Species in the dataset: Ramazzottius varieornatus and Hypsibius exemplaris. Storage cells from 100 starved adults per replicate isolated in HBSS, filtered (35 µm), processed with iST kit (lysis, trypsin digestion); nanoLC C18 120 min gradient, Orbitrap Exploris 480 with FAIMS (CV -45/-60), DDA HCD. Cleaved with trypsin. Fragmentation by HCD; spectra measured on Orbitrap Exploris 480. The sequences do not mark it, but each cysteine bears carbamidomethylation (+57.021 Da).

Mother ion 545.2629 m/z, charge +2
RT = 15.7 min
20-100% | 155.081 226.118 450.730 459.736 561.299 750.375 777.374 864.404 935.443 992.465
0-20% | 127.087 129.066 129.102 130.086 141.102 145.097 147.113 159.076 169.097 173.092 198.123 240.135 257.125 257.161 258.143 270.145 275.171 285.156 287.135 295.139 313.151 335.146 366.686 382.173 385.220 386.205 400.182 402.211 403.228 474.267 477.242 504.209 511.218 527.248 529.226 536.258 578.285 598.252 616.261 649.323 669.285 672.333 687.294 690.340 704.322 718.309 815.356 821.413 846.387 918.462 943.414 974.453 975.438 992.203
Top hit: PGASSESAQQK (very high, 99%)
Modified residues: none | Calculated mass: 1088.5098 Da | Precursor error: +1.3 ppm | Backbone bonds with an ion: 10 of 10 | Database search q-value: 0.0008 | Taxon: Ramazzottius varieornatus | Observed mass: 1088.511 Da | Termini: one end was not made by the enzyme
Interpreted peaks:
- a(2), 127.087
- internal-GA, 129.066
- y(1)-H2O, 129.102
- y(1)-NH3, 130.086
- y(1), 147.113
- b(2), 155.081
- internal-AS, 159.076
- a(3), 198.123
- b(3), 226.118
- internal-QQ, 257.125
- y(2)-H2O, 257.161
- y(2)-NH3, 258.143
- y(2), 275.171
- a(4), 285.156
- internal-SAQ, 287.135
- b(4)-H2O, 295.139
- b(4), 313.151
- b(5)-H2O, 382.173
- y(3)-H2O, 385.220
- y(3)-NH3, 386.205
- b(5), 400.182
- y(3), 403.228
- y(4), 474.267
- b(6)-H2O, 511.218
- b(6), 529.226
- precursor-H2O 2+, 536.258
- y(5), 561.299
- b(7)-H2O, 598.252
- b(7), 616.261
- b(8)-H2O, 669.285
- y(6)-H2O, 672.333
- b(8), 687.294
- y(6), 690.340
- y(7), 777.374
- b(9), 815.356
- y(8), 864.404
- y(9), 935.443
- b(10), 943.414
- y(10)-H2O, 974.453
- y(10)-NH3, 975.438
- y(10), 992.465